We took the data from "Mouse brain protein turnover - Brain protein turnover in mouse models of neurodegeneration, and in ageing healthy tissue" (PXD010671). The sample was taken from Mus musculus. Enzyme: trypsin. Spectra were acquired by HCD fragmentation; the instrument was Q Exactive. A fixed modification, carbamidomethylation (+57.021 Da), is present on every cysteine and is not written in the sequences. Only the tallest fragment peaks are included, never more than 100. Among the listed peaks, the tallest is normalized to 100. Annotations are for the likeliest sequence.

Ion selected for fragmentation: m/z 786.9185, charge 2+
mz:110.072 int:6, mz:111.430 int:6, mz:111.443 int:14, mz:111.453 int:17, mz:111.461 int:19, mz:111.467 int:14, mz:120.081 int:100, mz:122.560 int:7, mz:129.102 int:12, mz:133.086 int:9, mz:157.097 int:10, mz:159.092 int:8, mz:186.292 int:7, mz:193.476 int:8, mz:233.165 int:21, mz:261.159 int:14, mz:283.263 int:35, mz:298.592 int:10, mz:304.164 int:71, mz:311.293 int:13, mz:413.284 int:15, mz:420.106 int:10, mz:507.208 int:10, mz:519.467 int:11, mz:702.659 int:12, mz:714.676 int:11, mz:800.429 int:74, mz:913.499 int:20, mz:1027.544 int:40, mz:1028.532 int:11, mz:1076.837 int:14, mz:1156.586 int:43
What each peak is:
imm. F	120.08
y(7)	800.43
b(3)	304.16
y(10)	1156.59
y(9)	1027.54
internal FL-28	233.17
y(8)	913.50
y(3)	413.28
internal FL	261.16
a(2)	129.10
b(2)	157.10
Sequence: GVFLENLGNTDFIK[+6.0201] (99%)
Modifications: a heavy SILAC label on K14
Elemental formula: C66[13C]6H111N17O22
Error: -4.2 ppm
Share of listed intensity explained: 63%
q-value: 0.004
Observed mass: 1571.822 Da